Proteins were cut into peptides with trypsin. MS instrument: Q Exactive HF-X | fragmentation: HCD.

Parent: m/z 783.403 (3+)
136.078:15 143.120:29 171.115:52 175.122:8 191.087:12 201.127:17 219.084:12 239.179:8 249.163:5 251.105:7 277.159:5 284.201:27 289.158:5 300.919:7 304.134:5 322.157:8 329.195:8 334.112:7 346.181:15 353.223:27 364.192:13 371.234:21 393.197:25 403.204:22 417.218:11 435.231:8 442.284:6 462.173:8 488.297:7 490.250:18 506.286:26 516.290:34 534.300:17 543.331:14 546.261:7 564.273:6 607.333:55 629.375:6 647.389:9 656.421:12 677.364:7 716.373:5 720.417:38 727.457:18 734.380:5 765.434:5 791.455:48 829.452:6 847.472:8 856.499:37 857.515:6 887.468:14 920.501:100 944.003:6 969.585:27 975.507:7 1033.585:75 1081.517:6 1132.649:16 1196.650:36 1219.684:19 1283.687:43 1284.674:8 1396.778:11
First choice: M(+15.99)ADQISDAILDAILEKDPM(+15.99)AR
Est. probability: 90%
Modified residues: oxidation on M1 and oxidation on M19
Chemical formula: C98H166N26O36S2
Theoretical neutral mass: 2347.1399 Da
Share of listed intensity explained: 11%
Bond coverage: 8 of 20
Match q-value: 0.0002
Protein: S-adenosylmethionine synthase (metK, A0A1D2LKG8)
Position in protein: 21-41
Organism: Brochothrix thermosphacta
Neutral mass: 2347.187 Da
Order not fixed by the main ion series: M1-A2, S6-I13, L14-D17, M19-A20
Ion assignments:
m/z 175.122: y1
m/z 191.087: a2
m/z 219.084: b2
m/z 329.195: y3-CH4SO
m/z 334.112: b3
m/z 393.197: y3
m/z 462.173: b4
m/z 490.250: y4
m/z 887.468: y16++
m/z 944.003: y17++
m/z 975.507: y8
Apparently also in the isolation window: AVLSYIEAITLAM(+15.99)R, 2+, precursor 783.94. Ions: b2 171.115, b3 284.201, y2 322.157, b4 371.234, y4 506.286, b5 534.300, y5 607.333, b6 647.389, y6 720.417, y7 791.455, b8 847.472, y8 920.501, y9 1033.585, y10 1196.650, y11 1283.687, y12 1396.778